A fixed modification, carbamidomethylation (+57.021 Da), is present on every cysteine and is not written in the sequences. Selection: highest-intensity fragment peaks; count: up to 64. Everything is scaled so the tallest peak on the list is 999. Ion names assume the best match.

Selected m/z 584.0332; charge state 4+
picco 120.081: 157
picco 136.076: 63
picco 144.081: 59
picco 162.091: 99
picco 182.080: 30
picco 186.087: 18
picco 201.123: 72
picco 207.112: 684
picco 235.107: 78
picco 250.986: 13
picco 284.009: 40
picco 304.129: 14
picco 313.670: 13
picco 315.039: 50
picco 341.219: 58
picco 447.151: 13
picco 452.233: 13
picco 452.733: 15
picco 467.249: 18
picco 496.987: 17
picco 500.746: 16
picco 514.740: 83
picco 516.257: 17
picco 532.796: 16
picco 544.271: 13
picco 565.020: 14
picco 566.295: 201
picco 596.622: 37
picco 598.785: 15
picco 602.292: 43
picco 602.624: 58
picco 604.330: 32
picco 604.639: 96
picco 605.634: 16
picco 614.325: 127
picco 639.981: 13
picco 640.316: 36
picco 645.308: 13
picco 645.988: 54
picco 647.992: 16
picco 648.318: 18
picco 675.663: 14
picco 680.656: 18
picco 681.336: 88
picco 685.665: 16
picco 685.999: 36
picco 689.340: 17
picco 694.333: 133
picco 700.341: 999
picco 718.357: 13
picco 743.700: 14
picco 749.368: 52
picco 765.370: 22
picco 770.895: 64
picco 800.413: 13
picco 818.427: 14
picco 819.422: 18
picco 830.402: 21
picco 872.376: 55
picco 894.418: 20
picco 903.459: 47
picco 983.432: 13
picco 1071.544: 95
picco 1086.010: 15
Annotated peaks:
ion	m/z
y1 +Y	182.080
y7	903.459
y7^2	452.233
y9 +PA	1071.544
y10^2 +R	614.325
y13^2 +PTD	770.895
y14^3 +R	566.295
y15^3 +D	604.639
y17^3 +TE	681.336
y18^3 +G	700.341
y19^3 +F	749.368
b2 +SF	235.107
b8-18	872.376
a2	207.112
immonium F	120.081
immonium Y	136.076
Leading candidate: SFGTEDRPTDRPAPPREEIY (confidence 99%)
Mass error: -2.0 ppm; Protein match: Protein LSM14 homolog B (LSM14B, Q9BX40); Organism: Homo sapiens; Order taken from the database: T4-E5, P8-D10, P12-A13, P14-I19

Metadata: This one is from Homo sapiens. Fragmentation by HCD.